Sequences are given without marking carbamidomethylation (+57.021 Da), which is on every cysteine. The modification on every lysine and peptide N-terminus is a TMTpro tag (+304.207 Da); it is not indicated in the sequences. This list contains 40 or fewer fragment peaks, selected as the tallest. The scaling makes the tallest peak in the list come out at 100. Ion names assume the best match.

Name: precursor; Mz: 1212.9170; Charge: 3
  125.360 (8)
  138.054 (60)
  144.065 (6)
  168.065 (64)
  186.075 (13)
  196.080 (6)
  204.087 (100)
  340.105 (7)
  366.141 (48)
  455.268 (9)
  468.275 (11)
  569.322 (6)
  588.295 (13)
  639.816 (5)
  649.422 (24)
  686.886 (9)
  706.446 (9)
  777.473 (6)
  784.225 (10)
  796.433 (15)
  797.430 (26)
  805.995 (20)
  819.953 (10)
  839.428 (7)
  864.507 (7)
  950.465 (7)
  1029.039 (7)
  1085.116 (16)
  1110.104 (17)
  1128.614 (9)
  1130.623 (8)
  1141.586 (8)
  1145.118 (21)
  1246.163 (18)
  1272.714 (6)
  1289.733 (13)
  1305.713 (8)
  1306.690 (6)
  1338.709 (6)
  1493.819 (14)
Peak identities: no assignments
Best hit: none found

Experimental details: The material is from Homo sapiens. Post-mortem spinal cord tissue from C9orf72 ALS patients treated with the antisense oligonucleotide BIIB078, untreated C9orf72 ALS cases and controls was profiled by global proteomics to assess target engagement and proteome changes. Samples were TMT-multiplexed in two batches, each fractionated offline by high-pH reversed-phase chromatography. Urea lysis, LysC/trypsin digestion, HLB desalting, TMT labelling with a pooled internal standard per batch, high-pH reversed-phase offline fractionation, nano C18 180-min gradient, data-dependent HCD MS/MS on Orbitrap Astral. Sample details: run type: fraction series; material: spinal cord tissue; extract: high-pH reversed-phase peptide fraction; fraction: 87. The protein sample was treated with trypsin for digestion. Mass spectrometer: Orbitrap Astral. Fragmentation method: HCD.